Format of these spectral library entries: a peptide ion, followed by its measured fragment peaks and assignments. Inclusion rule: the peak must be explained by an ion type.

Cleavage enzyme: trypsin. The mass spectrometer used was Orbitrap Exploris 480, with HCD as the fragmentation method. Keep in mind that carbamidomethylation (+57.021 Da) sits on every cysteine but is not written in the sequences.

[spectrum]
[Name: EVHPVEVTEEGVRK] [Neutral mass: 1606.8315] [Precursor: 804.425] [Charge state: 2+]
102.055 / 14 [a1]
110.072 / 30 [imm(H)]
129.103 / 17 [y1-H2O]
201.124 / 2 [a2]
235.119 / 3 [int. HP]
237.135 / 2 [int. VH]
348.167 / 16 [b3-H2O]
366.178 / 67 [b3]
459.306 / 4 [y4]
588.348 / 3 [y5]
621.840 / 16 [y11^2]
681.365 / 15 [y12-H2O^2]
690.368 / 40 [y12^2]
731.371 / 6 [b13^2]
739.905 / 5 [y13^2]
790.410 / 3 [b7]
795.420 / 66 [p-H2O^2]
818.439 / 5 [y7]
1046.551 / 9 [y9]
1145.618 / 7 [y10]
1225.656 / 2 [y11-NH3]
1242.672 / 100 [y11]
Match probability: 99%

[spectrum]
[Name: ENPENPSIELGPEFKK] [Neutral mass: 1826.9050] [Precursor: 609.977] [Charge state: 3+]
102.055 / 78 [a1]
120.081 / 25 [imm(F)]
129.103 / 100 [y1-H2O]
147.113 / 18 [y1]
216.098 / 15 [a2]
226.083 / 45 [b2-H2O]
244.093 / 24 [b2]
315.687 / 12 [y5-H2O^2]
341.146 / 40 [b3]
353.199 / 10 [y6^2]
525.229 / 9 [int. PENPS]
528.948 / 34 [y14^3]
604.302 / 13 [p-NH3^3]
622.849 / 40 [y11^2]
630.369 / 10 [y5-H2O]
648.376 / 19 [y5]
671.358 / 9 [y12-NH3^2]
679.869 / 31 [y12^2]
705.395 / 51 [y6]
735.380 / 11 [y13-H2O^2]
784.403 / 9 [y14-NH3^2]
792.917 / 89 [y14^2]
818.482 / 28 [y7]
947.520 / 30 [y8]
1060.607 / 12 [y9]
1244.693 / 30 [y11]
Match probability: 99%

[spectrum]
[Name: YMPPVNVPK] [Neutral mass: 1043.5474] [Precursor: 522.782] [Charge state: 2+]
104.053 / 4 [imm(M)]
129.103 / 63 [y1-H2O]
130.087 / 2 [y1-NH3]
136.076 / 23 [imm(Y)]
147.113 / 5 [y1]
226.156 / 2 [y2-H2O]
244.166 / 9 [y2]
267.116 / 51 [a2]
295.111 / 6 [b2]
311.173 / 3 [int. PVN]
327.203 / 10 [y6^2]
375.729 / 100 [y7^2]
408.224 / 6 [int. PPVN]
410.243 / 5 [int. PVNV]
457.277 / 2 [y4]
507.293 / 24 [int. PPVNV]
556.351 / 2 [y5]
653.400 / 25 [y6]
733.432 / 3 [y7-NH3]
750.452 / 69 [y7]
Match probability: 99%

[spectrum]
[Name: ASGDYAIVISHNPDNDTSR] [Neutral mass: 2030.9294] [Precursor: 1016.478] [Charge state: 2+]
136.076 / 26 [imm(Y)]
175.119 / 26 [y1]
331.125 / 23 [b4]
363.200 / 41 [y3]
476.177 / 14 [b5-H2O]
494.187 / 24 [b5]
547.216 / 18 [b6-H2O]
565.226 / 63 [b6]
592.270 / 44 [y5]
650.320 / 16 [a7]
660.306 / 20 [b7-H2O]
678.313 / 64 [b7]
734.366 / 12 [y13^2]
777.380 / 41 [b8]
778.382 / 42 [b8 M+1]
804.349 / 87 [y7]
890.468 / 19 [b9]
918.394 / 53 [y8]
1055.455 / 45 [y9]
1056.454 / 60 [y9 M+1]
1142.482 / 100 [y10]
1228.600 / 24 [b12]
1255.569 / 84 [y11]
1354.645 / 63 [y12]
Match probability: 99%